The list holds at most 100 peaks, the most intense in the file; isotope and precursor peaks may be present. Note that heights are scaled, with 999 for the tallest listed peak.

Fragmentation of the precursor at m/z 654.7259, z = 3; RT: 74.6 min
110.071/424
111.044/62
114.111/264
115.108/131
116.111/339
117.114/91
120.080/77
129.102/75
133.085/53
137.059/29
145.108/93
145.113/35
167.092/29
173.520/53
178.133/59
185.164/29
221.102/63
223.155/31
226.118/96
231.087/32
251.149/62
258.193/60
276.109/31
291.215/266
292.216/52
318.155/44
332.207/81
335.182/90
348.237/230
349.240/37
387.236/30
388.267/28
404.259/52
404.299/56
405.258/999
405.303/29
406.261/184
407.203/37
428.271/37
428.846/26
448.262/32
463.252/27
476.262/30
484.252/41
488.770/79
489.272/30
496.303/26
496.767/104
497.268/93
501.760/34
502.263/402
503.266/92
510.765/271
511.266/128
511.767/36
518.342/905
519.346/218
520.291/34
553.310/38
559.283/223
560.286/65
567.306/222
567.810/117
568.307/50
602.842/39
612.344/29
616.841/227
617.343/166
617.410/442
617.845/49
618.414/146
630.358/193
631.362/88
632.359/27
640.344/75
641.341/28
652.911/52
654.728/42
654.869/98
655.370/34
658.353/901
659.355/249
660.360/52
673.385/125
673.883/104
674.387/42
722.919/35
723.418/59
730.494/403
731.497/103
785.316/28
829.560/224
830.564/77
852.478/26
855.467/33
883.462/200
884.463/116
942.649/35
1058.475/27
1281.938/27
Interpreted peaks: 291.22 -> y1+ +K[iTRAQ4plex] | 348.24 -> y2+ +G | 405.26 -> y3+ +G | 518.34 -> y4+ +L | 617.41 -> y5+ +V | 730.49 -> y6+ +L | 829.56 -> y7+ +V | 942.65 -> y8+ +L | 652.91 -> y11++ +PQH | 258.19 -> b1+ +[iTRAQ4plex]-I | 387.24 -> b2+ +E | 502.26 -> b3+ +D | 559.28 -> b4+ +G | 658.35 -> b5+ +V | 883.46 -> b7+ +PQ | 510.77 -> b8++ +H | 567.31 -> b9++ +L | 616.84 -> b10++ +V | 673.39 -> b11++ +L | 722.92 -> b12++ +V | 484.25 -> b3-H2O+ | 640.34 -> b5-H2O+ | 501.76 -> b8-H2O++ | 630.36 -> a5+ | 855.47 -> a7+ | 654.73 -> precursor+++ | 223.16 -> int. HL-CO | 226.12 -> int. PQ | 251.15 -> int. HL | 476.26 -> int. PQHL | 110.07 -> imm H | 145.11 -> intact tag | 114.11 -> reporter | 115.11 -> reporter | 116.11 -> reporter | 117.11 -> reporter | 292.22 -> y1+ 13C | 349.24 -> y2+ 13C | 406.26 -> y3+ 13C | 503.27 -> b3+ 13C | 511.27 -> b8++ 13C | 511.77 -> b8++ 13C2 | 519.35 -> y4+ 13C | 560.29 -> b4+ 13C | 567.81 -> b9++ 13C | 568.31 -> b9++ 13C2 | 617.34 -> b10++ 13C | 617.85 -> b10++ 13C2 | 618.41 -> y5+ 13C | 631.36 -> a5+ 13C | 632.36 -> a5+ 13C2 | 659.36 -> b5+ 13C | 660.36 -> b5+ 13C2 | 673.88 -> b11++ 13C | 674.39 -> b11++ 13C2 | 723.42 -> b12++ 13C | 731.50 -> y6+ 13C | 830.56 -> y7+ 13C | 884.46 -> b7+ 13C
First choice: [iTRAQ4plex]-IEDGVPQHLVLVLGGK[iTRAQ4plex], probability 99%
Modifications: an iTRAQ 4-plex tag on the N-terminus and an iTRAQ 4-plex tag on K16 | Theoretical neutral mass: 1961.1553 Da | Precursor mass error: +0.3 ppm | Cleavages seen: 14 of 15 | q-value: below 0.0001 | Protein: Collagen alpha-3(VI) chain (COL6A3, P12111) | Species: Homo sapiens | Measured neutral mass: 1961.156 Da | Order not fixed by the main ion series: P6-Q7

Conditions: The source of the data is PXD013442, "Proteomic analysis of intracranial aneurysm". Species of origin: Homo sapiens. Sample details: material: brain vessel tissue; groups in itraq mix: control and three intracranial aneurysm subgroups (pooled). The digestion used trypsin. Instrument used: LTQ Orbitrap. Fragmentation used: HCD.